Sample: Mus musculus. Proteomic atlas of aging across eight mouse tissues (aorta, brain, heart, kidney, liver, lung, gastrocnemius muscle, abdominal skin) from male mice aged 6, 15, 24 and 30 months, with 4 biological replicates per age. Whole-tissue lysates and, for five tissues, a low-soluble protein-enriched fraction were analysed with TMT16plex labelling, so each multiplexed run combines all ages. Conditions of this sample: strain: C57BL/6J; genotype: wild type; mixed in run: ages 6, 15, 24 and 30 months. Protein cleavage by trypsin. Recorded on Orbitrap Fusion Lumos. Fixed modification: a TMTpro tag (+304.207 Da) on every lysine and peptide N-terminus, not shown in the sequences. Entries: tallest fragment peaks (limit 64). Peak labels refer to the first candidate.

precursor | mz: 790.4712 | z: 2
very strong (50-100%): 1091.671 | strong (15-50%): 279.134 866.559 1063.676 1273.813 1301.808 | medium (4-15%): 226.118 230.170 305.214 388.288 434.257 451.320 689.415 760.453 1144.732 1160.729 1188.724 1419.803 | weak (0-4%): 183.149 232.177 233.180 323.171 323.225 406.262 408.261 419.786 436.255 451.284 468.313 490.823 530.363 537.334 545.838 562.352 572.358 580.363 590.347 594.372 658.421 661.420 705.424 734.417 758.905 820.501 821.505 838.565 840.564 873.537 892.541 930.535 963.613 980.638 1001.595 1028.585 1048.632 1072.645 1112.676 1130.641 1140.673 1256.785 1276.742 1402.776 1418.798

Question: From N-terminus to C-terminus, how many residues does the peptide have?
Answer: Length: 8 residues.

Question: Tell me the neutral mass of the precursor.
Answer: 1578.928 Da, which is the difference m/z − 1.00728 multiplied by 2.

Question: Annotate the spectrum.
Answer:
- int PQ, 226.118
- y2, 279.134
- cleaved tag, 305.214
- int PQP, 323.171
- a1, 406.262
- b1, 434.257
- int PQPI, 436.255
- int KP, 530.363
- b4-H2O^2, 537.334
- int KPQ, 658.421
- a2, 838.565
- b2, 866.559
- b3, 963.613
- a4, 1063.676
- b4, 1091.671
- a5, 1160.729
- b5, 1188.724
- a6, 1273.813
- b6, 1301.808

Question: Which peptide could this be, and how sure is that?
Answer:
1. EKPQPIPY | 90%

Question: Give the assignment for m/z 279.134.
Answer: Ion: y2. m/z: 279.134. Corresponds to the last 2 residues (PY), charge 1+.